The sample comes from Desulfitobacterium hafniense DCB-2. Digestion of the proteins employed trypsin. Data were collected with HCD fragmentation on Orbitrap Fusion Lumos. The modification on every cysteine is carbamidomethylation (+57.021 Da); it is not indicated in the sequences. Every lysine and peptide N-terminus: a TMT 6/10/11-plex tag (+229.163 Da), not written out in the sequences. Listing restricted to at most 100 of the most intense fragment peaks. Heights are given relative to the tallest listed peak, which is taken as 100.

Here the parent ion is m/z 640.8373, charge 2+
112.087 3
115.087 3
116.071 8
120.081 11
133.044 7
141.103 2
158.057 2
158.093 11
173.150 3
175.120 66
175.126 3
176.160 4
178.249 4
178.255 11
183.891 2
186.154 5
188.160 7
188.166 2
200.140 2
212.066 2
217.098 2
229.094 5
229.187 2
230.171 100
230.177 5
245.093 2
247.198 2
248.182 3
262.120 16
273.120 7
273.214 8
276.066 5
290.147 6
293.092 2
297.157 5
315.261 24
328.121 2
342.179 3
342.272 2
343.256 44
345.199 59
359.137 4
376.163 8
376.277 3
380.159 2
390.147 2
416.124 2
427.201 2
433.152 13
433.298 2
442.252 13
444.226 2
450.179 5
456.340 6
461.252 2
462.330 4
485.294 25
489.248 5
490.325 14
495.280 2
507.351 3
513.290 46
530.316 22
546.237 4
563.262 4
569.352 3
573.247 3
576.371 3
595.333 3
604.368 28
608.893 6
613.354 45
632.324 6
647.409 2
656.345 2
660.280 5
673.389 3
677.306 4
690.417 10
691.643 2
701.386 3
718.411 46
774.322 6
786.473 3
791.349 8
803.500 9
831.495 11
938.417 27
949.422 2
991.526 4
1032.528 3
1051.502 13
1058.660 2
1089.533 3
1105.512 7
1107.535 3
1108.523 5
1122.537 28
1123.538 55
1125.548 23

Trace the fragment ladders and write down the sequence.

Taking the precursor at m/z 640.8373 with its charge of 2+, we get a neutral mass of 1279.660 Da.

y-ion ladder, read starting at the C-terminus, from H2O plus a proton (19.018):
y1 175.120: +156.102 = R
y2 290.147: +115.027 = D
y3 450.179: +160.032 = C(+57.02)
y4 563.262: +113.083 = L/I
y5 677.306: +114.044 = N
y6 791.349: +114.043 = N
y7 938.417: +147.068 = F
Final y -> MH+: 342.25 = L/I with the terminal +229.16

b ions in order from the N-terminus, measured from a proton (1.007):
b1 343.256: +342.249 = L/I with the terminal +229.16
b2 490.325: +147.069 = F
b3 604.368: +114.043 = N
b4 718.411: +114.043 = N
b5 831.495: +113.084 = L/I
b6 991.526: +160.031 = C(+57.02)
The gap from the last b ion to the whole peptide (MH+, less water) is 271.13, which corresponds to possibly D + R (order not shown)

Answer: the peptide is LFNNICDR, with calculated mass 1279.655 Da. The masses do not tell L from I, so that choice is not read from the ladders.

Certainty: very high
Fragment matches: 175.120 y1, 290.147 y2, 450.179 y3, 563.262 y4, 677.306 y5, 791.349 y6, 938.417 y7, 343.256 b1, 490.325 b2, 604.368 b3, 718.411 b4, 831.495 b5, 991.526 b6, 158.093 y1-NH3, 273.120 y2-NH3, 433.152 y3-NH3, 546.237 y4-NH3, 660.280 y5-NH3, 774.322 y6-NH3, 701.386 b4-NH3, 1089.533 b7-NH3, 315.261 a1, 462.330 a2, 576.371 a3, 690.417 a4, 803.500 a5, 632.324 p-NH3++, 342.179 internal NNI, 376.163 internal FNN, 489.248 internal FNNI, 112.087 immonium R-NH3, 120.081 immonium F, 133.044 immonium C(cam), 230.171 tag ion